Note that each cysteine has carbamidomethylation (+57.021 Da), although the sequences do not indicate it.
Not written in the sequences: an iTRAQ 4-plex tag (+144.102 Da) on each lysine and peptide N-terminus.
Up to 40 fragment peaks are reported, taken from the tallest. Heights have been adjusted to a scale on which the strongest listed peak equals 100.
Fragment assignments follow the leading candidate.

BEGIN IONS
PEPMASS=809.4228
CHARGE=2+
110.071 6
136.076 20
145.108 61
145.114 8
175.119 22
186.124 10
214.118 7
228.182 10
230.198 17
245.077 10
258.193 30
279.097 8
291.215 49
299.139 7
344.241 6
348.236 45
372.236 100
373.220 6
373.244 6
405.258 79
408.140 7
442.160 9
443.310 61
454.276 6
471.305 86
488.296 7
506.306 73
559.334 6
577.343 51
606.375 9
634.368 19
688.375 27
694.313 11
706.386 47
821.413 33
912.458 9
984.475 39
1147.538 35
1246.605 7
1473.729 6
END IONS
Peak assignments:
ion	m/z
y(1)	291.215
y(2)	348.236
y(3)	405.258
y(4)	506.306
y(5)	577.343
y(6)	706.386
y(7)	821.413
y(8)	984.475
y(9)	1147.538
y(10)	1246.605
b(1)	258.193
b(2)	372.236
b(3)	471.305
b(4)	634.368
b(6)	912.458
y(4)-H2O	488.296
y(5)-H2O	559.334
y(6)-H2O	688.375
b(3)-NH3	454.276
a(1)	230.198
a(2)	344.241
a(3)	443.310
a(4)	606.375
internal NV-CO	186.124
internal NV	214.118
internal N(deam)E	245.077
internal YN(deam)	279.097
internal YN(deam)E	408.140
internal YYN(deam)	442.160
Y immonium	136.076
tag ion	145.108
Proposed sequence: INVYYN(deam)EATGGK
Confidence: very high
Mods: deamidation on N6
Mass error: +1.3 ppm
Stretches of unproven order: none

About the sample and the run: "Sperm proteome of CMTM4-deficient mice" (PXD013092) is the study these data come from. Sample from Mus musculus. Experimental condition: material: sperm; itraq mix: Cmtm4 knockout and wild type. Proteins were cut into peptides with trypsin. The peptides were measured on Q Exactive.